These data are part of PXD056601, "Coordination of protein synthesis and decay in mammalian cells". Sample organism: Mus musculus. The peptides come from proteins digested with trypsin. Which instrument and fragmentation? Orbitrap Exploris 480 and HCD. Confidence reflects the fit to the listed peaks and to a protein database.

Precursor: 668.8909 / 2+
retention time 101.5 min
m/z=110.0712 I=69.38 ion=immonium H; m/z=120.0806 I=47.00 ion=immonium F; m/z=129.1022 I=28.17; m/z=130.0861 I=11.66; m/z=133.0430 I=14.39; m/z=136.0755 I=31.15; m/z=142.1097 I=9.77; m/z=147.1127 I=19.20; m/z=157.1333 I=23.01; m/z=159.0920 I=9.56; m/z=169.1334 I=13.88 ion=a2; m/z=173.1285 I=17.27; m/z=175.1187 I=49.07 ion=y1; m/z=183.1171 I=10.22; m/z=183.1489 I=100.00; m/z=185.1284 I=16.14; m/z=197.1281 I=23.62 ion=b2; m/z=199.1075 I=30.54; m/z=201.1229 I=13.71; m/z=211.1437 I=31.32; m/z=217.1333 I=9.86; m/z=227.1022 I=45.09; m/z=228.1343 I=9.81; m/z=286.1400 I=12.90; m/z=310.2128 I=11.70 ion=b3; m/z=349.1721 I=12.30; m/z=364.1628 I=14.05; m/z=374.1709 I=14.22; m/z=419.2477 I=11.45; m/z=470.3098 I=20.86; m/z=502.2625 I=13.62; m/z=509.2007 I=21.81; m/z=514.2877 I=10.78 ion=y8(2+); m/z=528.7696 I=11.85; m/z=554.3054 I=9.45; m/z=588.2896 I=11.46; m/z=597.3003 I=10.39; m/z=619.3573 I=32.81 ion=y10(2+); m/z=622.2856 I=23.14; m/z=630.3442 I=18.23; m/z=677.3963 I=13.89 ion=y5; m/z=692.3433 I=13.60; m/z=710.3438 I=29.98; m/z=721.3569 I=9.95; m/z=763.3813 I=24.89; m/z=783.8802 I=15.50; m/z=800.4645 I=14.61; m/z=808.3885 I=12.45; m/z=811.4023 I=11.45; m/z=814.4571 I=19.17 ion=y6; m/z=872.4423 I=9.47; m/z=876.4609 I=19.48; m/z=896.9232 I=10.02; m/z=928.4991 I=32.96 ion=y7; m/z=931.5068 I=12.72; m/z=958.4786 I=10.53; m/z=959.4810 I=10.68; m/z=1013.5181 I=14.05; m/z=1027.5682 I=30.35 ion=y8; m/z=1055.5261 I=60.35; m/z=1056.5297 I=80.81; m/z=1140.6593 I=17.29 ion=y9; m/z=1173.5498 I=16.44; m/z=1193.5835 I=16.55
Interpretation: VPIVNHLEFLR
Reliability: secure
Molecular formula: C63H101N17O15
Theoretical neutral mass: 1335.7663 Da
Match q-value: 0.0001
Source protein: E3 ubiquitin-protein ligase HUWE1 (Huwe1, Q7TMY8)
Taxon: Mus musculus
Precursor neutral mass: 1335.767 Da
Further peaks fit a co-eluting peptide: LAENFC[Carbamidomethyl]VC[Carbamidomethyl]HLATGDMLR (3+), giving b2 185.1284, y6 692.3433, y7 763.3813, y8 876.4609, y9 1013.5181, y10 1173.5498